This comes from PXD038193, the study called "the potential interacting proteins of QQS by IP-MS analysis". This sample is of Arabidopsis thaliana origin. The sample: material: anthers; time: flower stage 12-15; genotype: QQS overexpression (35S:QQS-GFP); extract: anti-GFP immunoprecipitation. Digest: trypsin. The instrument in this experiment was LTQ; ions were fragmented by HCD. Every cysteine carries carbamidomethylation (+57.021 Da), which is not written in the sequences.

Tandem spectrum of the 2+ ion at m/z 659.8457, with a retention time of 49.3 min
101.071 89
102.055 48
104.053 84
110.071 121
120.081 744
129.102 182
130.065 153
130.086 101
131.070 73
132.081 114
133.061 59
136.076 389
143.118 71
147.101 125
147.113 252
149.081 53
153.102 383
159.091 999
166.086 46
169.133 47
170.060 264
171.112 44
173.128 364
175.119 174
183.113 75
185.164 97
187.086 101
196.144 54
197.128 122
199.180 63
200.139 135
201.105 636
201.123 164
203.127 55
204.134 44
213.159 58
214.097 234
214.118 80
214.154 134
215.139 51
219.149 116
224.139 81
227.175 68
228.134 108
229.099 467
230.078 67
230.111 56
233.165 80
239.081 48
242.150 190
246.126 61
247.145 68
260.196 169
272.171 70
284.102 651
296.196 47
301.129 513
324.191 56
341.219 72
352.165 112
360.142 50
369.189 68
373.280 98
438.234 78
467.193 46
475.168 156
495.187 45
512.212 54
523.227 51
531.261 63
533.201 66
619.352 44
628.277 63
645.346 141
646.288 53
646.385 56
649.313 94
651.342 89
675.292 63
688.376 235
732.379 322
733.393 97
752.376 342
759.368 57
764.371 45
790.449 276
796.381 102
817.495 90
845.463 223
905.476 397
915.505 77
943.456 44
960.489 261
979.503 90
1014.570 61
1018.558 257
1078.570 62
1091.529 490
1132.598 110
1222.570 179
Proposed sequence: WNIDGSCLLLK
Certainty: firm
Other contenders: -
Modifications: only the fixed ones
Precursor error: +1.3 ppm
Explained intensity: 26%
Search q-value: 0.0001
Observed mass: 1317.677 Da
Assignments: {"y1": 147.113, "y2": 260.196, "y3": 373.280, "y7": 790.449, "y8": 905.476, "y9": 1018.558, "y10": 1132.598, "b2": 301.129, "y1-18": 129.102, "y1-17": 130.086, "b2-17": 284.102, "b4-17": 512.212, "W immonium": 159.091}